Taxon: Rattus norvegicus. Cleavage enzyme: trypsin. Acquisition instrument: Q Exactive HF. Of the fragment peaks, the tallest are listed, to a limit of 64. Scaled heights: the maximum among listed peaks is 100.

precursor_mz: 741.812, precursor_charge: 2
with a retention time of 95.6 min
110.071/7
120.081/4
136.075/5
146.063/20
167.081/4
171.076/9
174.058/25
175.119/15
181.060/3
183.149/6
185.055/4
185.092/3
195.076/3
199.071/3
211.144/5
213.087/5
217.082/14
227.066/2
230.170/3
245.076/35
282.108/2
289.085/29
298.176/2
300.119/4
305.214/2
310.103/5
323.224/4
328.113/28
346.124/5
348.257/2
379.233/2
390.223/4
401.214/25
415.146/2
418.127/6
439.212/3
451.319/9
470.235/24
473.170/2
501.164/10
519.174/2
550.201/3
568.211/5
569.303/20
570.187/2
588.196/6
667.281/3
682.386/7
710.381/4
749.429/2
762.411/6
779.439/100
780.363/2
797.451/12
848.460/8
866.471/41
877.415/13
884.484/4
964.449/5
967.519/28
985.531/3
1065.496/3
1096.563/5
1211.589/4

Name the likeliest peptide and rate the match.
(+42.01)-MDETSPLVS(+79.97)PER (firm, 99%)

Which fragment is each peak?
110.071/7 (unassigned)
120.081/4 (unassigned)
136.075/5 (unassigned)
146.063/20 (a1)
167.081/4 (internal-SP-H2O)
171.076/9 (unassigned)
174.058/25 (b1)
175.119/15 (y1)
181.060/3 (unassigned)
183.149/6 (internal-PL-CO)
185.055/4 (unassigned)
185.092/3 (internal-SP)
195.076/3 (unassigned)
199.071/3 (unassigned)
211.144/5 (internal-PL)
213.087/5 (unassigned)
217.082/14 (internal-DE-CO)
227.066/2 (internal-DE-H2O)
230.170/3 (unassigned)
245.076/35 (internal-DE)
282.108/2 (unassigned)
289.085/29 (b2)
298.176/2 (internal-SPL)
300.119/4 (unassigned)
305.214/2 (unassigned)
310.103/5 (unassigned)
323.224/4 (unassigned)
328.113/28 (internal-DET-H2O)
346.124/5 (internal-DET)
348.257/2 (unassigned)
379.233/2 (unassigned)
390.223/4 (y7-H3PO4²⁺)
401.214/25 (y3)
415.146/2 (unassigned)
418.127/6 (b3)
439.212/3 (y7²⁺)
451.319/9 (unassigned)
470.235/24 (y4-H3PO4)
473.170/2 (unassigned)
501.164/10 (b4-H2O)
519.174/2 (b4)
550.201/3 (y4-H2O)
568.211/5 (y4)
569.303/20 (y5-H3PO4)
570.187/2 (unassigned)
588.196/6 (b5-H2O)
667.281/3 (y5)
682.386/7 (y6-H3PO4)
710.381/4 (unassigned)
749.429/2 (unassigned)
762.411/6 (unassigned)
779.439/100 (y7-H3PO4)
780.363/2 (y6)
797.451/12 (unassigned)
848.460/8 (unassigned)
866.471/41 (y8-H3PO4)
877.415/13 (y7)
884.484/4 (unassigned)
964.449/5 (y8)
967.519/28 (y9-H3PO4)
985.531/3 (unassigned)
1065.496/3 (y9)
1096.563/5 (y10-H3PO4)
1211.589/4 (y11-H3PO4)

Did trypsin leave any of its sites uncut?
Zero missed sites.

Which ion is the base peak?
At m/z 779.439: y7-H3PO4, corresponding to the last 7 residues (PLVSPER), charge 1+ after loss of phosphoric acid.

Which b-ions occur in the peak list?
b1, b2, b3 and b4.